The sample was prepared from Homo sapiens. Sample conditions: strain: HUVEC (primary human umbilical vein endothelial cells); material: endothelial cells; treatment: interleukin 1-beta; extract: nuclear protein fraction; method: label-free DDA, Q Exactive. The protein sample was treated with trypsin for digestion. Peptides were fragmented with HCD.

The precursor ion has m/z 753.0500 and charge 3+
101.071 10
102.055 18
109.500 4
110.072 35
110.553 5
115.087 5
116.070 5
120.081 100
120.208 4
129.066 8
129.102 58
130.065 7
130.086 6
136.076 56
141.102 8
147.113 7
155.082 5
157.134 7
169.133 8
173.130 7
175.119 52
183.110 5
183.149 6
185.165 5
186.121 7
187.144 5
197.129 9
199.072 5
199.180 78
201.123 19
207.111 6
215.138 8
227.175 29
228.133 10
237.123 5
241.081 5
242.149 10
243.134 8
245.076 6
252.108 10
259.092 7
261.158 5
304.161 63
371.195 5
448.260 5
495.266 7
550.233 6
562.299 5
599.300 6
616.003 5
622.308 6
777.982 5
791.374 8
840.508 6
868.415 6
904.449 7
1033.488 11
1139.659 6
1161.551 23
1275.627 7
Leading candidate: LLEEFVNHIQELQIMDER with an M+1 precursor, probability 90%
Molecular formula: C99H158N26O32S; Bonds covered: 8 of 17; Measured neutral mass: 2256.128 Da (M+1 peak); Order not shown by the fragments: E3-I9, Q13-I14, M15-D16
Ions assigned:
101.071 10 immonium Q
102.055 18 immonium E
109.500 4 ?
110.072 35 immonium H
110.553 5 ?
115.087 5 ?
116.070 5 ?
120.081 100 immonium F
120.208 4 ?
129.066 8 ?
129.102 58 ?
130.065 7 ?
130.086 6 ?
136.076 56 ?
141.102 8 ?
147.113 7 ?
155.082 5 ?
157.134 7 ?
169.133 8 ?
173.130 7 ?
175.119 52 y(1)
183.110 5 ?
183.149 6 ?
185.165 5 ?
186.121 7 ?
187.144 5 ?
197.129 9 ?
199.072 5 ?
199.180 78 a(2)
201.123 19 ?
207.111 6 ?
215.138 8 int(LE-CO)
227.175 29 b(2)
228.133 10 ?
237.123 5 ?
241.081 5 int(EE-H2O)
242.149 10 int(IQ)
243.134 8 int(LE)
245.076 6 int(DE)
252.108 10 int(NH)
259.092 7 int(EE)
261.158 5 ?
304.161 63 y(2)
371.195 5 int(IQE)
448.260 5 ?
495.266 7 ?
550.233 6 y(4)
562.299 5 ?
599.300 6 ?
616.003 5 ?
622.308 6 ?
777.982 5 ?
791.374 8 y(6)
840.508 6 ?
868.415 6 ?
904.449 7 y(7)
1033.488 11 y(8)
1139.659 6 ?
1161.551 23 y(9)
1275.627 7 ?